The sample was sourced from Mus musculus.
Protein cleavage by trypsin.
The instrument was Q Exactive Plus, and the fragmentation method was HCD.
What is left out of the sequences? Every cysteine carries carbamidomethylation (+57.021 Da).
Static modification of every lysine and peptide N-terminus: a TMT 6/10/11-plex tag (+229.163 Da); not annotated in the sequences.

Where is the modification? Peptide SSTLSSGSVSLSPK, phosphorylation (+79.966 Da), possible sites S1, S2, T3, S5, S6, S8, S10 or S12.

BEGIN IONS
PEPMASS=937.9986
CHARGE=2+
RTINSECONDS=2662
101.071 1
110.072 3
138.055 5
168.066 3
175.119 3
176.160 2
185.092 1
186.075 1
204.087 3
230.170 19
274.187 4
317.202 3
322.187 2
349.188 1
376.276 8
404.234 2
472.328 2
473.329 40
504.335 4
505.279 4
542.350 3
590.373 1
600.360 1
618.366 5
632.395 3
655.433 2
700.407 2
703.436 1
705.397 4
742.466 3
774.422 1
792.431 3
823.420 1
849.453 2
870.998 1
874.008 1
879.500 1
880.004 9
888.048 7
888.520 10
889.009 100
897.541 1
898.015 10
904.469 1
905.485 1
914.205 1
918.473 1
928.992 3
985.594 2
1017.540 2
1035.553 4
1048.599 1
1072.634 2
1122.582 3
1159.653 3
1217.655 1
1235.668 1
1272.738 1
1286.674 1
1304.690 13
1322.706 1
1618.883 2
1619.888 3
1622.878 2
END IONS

It sits on S12: SSTLSSGSVSLS[+79.9663]PK. Putting the modification on S12 matches b(10) at 1122.582 and b(11) at 1235.668; putting it on S10 does not. Putting the modification on S12 matches b(9) at 1035.553, b(10) at 1122.582 and b(11) at 1235.668; putting it on S8 does not. On the basis of b(6) at 792.431, b(9) at 1035.553 and b(10) at 1122.582, the site that fits is S12, not S6.

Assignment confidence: high, 99%
Labelled peaks: cleaved tag (230.170) | b(1) (317.202) | y(1) (376.276) | b(2) (404.234) | y(2) (473.329) | b(3) (505.279) | y(3)-H3PO4 (542.350) | a(4) (590.373) | b(4)-H2O (600.360) | b(4) (618.366) | y(4)-H3PO4 (655.433) | b(5) (705.397) | y(5)-H3PO4 (742.466) | b(6)-H2O (774.422) | b(6) (792.431) | y(5)-NH3 (823.420) | b(7) (849.453) | precursor-H3PO4 2+ (889.009) | b(8)-H2O (918.473) | precursor-H2O 2+ (928.992) | y(8)-H3PO4 (985.594) | b(9)-H2O (1017.540) | b(9) (1035.553) | b(10) (1122.582) | y(10)-H3PO4 (1159.653) | b(11)-H2O (1217.655) | b(11) (1235.668) | y(11)-H3PO4 (1272.738) | b(12)-H3PO4 (1304.690)